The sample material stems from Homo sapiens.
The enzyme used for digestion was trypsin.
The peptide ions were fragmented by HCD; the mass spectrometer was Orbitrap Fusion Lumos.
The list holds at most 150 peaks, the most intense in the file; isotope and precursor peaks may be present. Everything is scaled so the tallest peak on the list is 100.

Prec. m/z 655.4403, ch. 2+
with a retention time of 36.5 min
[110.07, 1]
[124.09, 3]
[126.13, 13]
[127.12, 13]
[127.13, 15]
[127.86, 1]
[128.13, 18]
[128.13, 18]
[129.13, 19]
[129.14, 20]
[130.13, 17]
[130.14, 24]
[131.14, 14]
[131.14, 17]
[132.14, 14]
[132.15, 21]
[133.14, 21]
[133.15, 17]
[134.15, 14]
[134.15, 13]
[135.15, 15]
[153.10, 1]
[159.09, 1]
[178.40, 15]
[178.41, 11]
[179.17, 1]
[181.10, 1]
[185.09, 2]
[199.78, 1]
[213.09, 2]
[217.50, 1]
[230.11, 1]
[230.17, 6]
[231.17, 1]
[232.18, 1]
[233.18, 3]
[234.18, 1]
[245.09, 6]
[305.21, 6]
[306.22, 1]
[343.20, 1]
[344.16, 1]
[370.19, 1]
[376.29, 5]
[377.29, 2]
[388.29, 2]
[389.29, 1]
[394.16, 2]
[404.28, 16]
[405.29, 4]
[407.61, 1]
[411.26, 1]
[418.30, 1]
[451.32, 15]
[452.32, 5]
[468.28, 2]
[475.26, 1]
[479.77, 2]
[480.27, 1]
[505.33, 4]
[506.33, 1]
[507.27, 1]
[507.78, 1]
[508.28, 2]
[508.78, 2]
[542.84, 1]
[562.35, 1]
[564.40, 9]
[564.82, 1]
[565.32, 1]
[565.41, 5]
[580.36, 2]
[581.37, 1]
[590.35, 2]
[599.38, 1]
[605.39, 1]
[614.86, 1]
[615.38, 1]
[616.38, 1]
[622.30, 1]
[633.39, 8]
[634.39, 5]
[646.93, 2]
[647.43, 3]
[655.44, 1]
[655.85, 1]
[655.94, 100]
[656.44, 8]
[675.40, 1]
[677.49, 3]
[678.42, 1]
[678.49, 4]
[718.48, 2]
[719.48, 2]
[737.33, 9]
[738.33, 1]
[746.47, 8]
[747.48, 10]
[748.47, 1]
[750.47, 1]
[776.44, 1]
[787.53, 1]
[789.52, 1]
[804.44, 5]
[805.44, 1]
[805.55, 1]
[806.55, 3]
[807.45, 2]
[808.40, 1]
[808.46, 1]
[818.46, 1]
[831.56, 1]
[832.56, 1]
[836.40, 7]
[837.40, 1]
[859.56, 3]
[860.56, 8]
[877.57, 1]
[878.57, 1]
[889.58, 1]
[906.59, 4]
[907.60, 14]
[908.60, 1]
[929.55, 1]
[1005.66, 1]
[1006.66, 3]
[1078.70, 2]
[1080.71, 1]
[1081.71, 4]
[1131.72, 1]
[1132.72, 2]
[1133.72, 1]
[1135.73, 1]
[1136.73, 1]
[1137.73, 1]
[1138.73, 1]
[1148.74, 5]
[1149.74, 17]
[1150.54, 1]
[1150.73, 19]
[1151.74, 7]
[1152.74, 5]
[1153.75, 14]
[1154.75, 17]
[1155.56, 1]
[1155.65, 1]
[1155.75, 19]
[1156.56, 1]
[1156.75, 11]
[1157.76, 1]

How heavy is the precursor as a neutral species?
Multiplying (m/z − 1.00728) by 2 gives a neutral mass of 1308.866 Da.

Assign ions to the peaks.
[(451.32, "y(1)"), (564.40, "y(2)"), (677.49, "y(3)"), (805.55, "y(5)"), (418.30, "b(1)"), (505.33, "b(2)"), (562.35, "b(3)"), (633.39, "b(4)"), (746.47, "b(5)"), (859.56, "b(6)"), (615.38, "b(4)-H2O"), (605.39, "a(4)"), (718.48, "a(5)"), (831.56, "a(6)"), (655.44, "p 2+"), (305.21, "intact tag"), (126.13, "reporter"), (127.12, "reporter"), (127.13, "reporter"), (128.13, "reporter"), (128.13, "reporter"), (129.13, "reporter"), (129.14, "reporter"), (130.13, "reporter"), (130.14, "reporter"), (131.14, "reporter"), (131.14, "reporter"), (132.14, "reporter"), (132.15, "reporter"), (133.14, "reporter"), (133.15, "reporter"), (134.15, "reporter"), (134.15, "reporter"), (135.15, "reporter"), (306.22, "intact tag 13C"), (452.32, "y(1) 13C"), (506.33, "b(2) 13C"), (565.41, "y(2) 13C"), (616.38, "b(4)-H2O 13C"), (634.39, "b(4) 13C"), (719.48, "a(5) 13C"), (832.56, "a(6) 13C")]

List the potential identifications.
1) (+304.21)-LSGALIK(+304.21) - 0.98